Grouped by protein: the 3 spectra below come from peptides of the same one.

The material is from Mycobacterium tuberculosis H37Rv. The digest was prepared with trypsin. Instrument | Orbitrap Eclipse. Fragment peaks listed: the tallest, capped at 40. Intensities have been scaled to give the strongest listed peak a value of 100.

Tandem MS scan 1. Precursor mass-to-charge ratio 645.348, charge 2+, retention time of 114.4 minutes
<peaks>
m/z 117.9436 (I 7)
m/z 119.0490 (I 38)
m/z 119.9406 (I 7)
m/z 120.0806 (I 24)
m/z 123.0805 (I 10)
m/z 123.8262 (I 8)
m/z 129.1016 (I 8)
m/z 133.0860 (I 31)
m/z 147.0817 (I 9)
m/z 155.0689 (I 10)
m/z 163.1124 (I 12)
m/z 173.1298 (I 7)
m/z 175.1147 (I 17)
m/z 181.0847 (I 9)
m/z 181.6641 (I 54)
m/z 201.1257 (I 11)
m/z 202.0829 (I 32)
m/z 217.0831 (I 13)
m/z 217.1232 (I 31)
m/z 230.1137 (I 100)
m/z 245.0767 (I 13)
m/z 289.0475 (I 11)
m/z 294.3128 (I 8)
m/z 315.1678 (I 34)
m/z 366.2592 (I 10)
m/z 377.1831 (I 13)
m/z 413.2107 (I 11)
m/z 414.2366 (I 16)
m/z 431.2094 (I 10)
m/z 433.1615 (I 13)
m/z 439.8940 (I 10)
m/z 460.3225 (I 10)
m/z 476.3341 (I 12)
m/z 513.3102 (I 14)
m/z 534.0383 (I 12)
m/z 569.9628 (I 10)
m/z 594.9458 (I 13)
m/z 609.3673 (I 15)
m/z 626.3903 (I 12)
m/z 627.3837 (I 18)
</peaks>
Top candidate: SNLVVLWTFPN [high]
Peaks accounted for: 230.1137 is y2+, 315.1678 is b3+, 202.0829 is b2+, 120.0806 is immonium F, 414.2366 is b4+, 609.3673 is b6-NH3+, 513.3102 is b5+, 377.1831 is y3+, 626.3903 is b6+

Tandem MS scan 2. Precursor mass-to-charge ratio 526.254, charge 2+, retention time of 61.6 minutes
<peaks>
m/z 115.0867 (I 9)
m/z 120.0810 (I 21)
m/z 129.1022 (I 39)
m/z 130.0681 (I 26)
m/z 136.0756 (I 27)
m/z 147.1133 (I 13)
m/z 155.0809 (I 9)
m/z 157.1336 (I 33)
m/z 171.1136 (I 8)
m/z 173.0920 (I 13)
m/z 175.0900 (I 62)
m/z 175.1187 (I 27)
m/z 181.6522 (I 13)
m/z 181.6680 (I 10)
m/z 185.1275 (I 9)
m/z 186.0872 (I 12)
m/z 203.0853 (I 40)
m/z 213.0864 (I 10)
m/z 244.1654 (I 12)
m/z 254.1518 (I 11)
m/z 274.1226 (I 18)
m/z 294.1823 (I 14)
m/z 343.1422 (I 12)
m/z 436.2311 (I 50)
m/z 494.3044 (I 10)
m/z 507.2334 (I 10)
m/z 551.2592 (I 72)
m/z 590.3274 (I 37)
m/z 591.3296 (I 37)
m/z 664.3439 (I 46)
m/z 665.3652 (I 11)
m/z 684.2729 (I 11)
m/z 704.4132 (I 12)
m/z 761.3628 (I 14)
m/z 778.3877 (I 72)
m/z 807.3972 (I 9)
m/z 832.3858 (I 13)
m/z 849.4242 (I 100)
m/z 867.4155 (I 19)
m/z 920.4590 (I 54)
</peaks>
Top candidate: MAANLDFNR [high]
Peaks accounted for: 849.4242 is y7+, 551.2592 is y4+, 778.3877 is y6+, 175.0900 is a2+, 920.4590 is y8+, 436.2311 is y3+, 664.3439 is y5+, 203.0853 is b2+, 175.1187 is y1+, 120.0810 is immonium F, 274.1226 is b3+, 761.3628 is y6-NH3+, 186.0872 is int AN

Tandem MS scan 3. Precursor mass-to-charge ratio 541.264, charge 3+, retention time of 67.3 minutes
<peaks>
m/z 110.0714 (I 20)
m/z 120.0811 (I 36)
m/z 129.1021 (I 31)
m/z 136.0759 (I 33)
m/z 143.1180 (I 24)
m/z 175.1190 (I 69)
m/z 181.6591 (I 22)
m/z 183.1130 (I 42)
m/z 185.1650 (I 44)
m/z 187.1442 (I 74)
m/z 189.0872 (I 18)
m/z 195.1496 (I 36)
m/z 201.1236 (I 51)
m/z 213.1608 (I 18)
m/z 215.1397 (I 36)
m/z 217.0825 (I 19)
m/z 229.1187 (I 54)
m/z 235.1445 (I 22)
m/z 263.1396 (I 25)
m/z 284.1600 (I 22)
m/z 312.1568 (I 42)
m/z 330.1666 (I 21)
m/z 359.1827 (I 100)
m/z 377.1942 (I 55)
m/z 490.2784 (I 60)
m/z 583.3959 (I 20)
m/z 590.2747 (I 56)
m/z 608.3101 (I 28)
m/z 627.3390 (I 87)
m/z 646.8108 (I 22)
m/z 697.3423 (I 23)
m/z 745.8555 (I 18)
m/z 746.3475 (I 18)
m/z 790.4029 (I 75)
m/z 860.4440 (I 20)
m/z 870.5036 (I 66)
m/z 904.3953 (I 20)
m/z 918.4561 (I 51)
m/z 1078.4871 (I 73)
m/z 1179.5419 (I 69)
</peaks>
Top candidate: IDTLTC[Carbamidomethyl]QYHLW[Oxidation]R [fairly high]
Peaks accounted for: 359.1827 is y2-H2O+, 627.3390 is y4+, 790.4029 is y5+, 187.1442 is int TL-CO, 1078.4871 is y7+, 175.1190 is y1+, 1179.5419 is y8+, 490.2784 is y3+, 590.2747 is y8++, 377.1942 is y2+, 229.1187 is b2+, 918.4561 is y6+, 201.1236 is a2+, 312.1568 is b3-H2O+, 215.1397 is int TL, 136.0759 is immonium Y, 697.3423 is y10++, 646.8108 is y9++, 330.1666 is b3+, 110.0714 is immonium H, 217.0825 is int DT, 746.3475 is y11-NH3++, 189.0872 is int DT-CO, 745.8555 is y11-H2O++

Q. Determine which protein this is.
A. Possible dioxygenase (Rv3161c, O53311).

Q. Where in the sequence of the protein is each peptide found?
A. IDTLTCQYHLWR (110-121), MAANLDFNR (134-142), SNLVVLWTFPN (267-277).

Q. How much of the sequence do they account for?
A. The peptides include 32 of the 382 residues of the protein (8%).